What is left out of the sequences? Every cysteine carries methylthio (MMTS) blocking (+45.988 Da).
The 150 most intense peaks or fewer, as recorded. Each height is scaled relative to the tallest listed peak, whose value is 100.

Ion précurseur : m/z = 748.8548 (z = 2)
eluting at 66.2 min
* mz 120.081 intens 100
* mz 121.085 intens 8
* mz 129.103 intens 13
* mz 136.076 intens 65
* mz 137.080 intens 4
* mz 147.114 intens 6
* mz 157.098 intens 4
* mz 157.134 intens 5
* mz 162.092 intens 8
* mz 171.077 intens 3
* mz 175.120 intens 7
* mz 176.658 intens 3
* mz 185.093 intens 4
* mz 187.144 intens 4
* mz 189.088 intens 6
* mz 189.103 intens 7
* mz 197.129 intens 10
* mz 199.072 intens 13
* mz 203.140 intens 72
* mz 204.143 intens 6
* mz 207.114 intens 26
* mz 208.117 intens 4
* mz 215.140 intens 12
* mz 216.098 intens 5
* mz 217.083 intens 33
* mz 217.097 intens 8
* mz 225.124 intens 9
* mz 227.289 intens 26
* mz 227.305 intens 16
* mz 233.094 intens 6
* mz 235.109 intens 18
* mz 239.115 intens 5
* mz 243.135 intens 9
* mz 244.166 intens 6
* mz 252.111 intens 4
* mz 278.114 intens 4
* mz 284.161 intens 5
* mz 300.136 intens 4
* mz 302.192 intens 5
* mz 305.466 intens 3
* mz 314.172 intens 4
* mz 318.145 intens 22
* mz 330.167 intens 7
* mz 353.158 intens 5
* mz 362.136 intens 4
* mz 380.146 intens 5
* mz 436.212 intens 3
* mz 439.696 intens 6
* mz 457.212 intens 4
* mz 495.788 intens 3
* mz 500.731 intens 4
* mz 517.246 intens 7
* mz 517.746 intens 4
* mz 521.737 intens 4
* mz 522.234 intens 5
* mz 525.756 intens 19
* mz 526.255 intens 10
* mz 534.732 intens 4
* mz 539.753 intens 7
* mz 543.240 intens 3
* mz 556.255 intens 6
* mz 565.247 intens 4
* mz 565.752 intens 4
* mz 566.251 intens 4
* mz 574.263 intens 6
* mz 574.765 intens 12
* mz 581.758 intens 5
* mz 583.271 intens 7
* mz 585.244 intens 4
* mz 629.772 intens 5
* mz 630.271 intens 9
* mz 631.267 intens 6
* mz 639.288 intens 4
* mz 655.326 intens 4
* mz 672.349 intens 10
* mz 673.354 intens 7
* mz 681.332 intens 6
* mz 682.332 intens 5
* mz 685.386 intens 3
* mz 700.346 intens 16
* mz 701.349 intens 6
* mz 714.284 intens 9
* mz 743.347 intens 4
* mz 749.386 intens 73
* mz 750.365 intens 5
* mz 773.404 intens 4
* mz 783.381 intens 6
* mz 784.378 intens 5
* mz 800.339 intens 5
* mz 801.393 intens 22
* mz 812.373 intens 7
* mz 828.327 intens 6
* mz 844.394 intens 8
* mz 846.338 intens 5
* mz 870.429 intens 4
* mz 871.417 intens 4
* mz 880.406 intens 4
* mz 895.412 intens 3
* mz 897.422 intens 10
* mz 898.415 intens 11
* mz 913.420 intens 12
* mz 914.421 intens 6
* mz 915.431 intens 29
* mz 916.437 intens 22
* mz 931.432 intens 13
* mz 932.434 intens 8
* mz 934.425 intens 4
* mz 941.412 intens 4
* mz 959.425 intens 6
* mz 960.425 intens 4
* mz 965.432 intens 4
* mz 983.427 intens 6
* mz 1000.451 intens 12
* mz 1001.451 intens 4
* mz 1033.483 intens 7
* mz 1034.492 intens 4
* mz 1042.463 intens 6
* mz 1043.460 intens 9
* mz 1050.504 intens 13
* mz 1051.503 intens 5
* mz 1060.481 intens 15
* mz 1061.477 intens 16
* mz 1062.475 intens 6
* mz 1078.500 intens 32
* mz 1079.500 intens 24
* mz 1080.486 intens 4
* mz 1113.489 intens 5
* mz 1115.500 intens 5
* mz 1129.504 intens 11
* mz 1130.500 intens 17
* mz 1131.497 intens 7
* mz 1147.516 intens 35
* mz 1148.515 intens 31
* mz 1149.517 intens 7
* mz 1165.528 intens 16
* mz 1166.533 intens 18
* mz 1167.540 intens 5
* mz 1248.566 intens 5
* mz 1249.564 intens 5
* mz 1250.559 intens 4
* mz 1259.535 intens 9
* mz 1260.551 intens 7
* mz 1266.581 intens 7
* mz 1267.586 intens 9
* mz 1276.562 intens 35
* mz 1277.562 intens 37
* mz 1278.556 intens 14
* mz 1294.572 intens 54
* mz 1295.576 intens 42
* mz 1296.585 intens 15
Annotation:
203.14 y2
934.43 y8
235.11 b2
700.35 b6
801.39 b7
915.43 b8
1078.50 b9
539.75 b9^2+
1165.53 b10
583.27 b10^2+
1294.57 b11
314.17 y3-18
217.10 b2-18
318.15 b3-18
783.38 b7-18
897.42 b8-18
898.42 b8-17
1060.48 b9-18
1061.48 b9-17
1147.52 b10-18
574.26 b10-18^2+
1276.56 b11-18
1277.56 b11-17
207.11 a2
672.35 a6
1050.50 a9
1266.58 a11
171.08 int ST-18
187.14 int TL-28
189.09 int ST
197.13 int TL-18
199.07 int SE-18
215.14 int TL
216.10 int TN
217.08 int SE
225.12 int EL-18
239.12 int HT
243.14 int EL
252.11 int NH
278.11 int NY
330.17 int SEL
353.16 int NHT
362.14 int YSE-18
380.15 int YSE
120.08 Imm-F
136.08 Imm-Y
121.09 Imm-F isotope
137.08 Imm-Y isotope
204.14 y2 isotope
208.12 a2 isotope
673.35 a6 isotope
701.35 b6 isotope
784.38 b7-18 isotope
916.44 b8 isotope
1051.50 a9 isotope
1062.48 b9-17 isotope
1079.50 b9 isotope
1148.52 b10-18 isotope
1149.52 b10-18 2nd isotope
1166.53 b10 isotope
1167.54 b10 2nd isotope
1267.59 a11 isotope
1278.56 b11-17 isotope
1295.58 b11 isotope
1296.59 b11 2nd isotope
Sequence: FSTLNHTNYSELA
How sure: confident
Not ruled out: none
Chemical formula: C66H97N17O23
Calculated monoisotopic mass: 1495.6943 Da
Precursor mass error: +0.5 ppm
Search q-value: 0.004
Termini: one end was not made by the enzyme
Residues the ladder does not order: F1-S2, T3-N5, L12-A13

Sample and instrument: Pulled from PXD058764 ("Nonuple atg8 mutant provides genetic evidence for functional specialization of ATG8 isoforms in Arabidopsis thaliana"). Species sampled: Arabidopsis thaliana. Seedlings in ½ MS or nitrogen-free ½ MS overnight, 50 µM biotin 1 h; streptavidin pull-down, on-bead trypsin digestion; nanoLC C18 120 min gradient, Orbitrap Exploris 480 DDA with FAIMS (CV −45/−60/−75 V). Sample details: strain: Col-0; material: seedlings, 7-day-old; extract: streptavidin pull-down of biotinylated proteins, on-bead trypsin digest. The sample was digested using trypsin. Data were collected with HCD fragmentation on Orbitrap Exploris 480.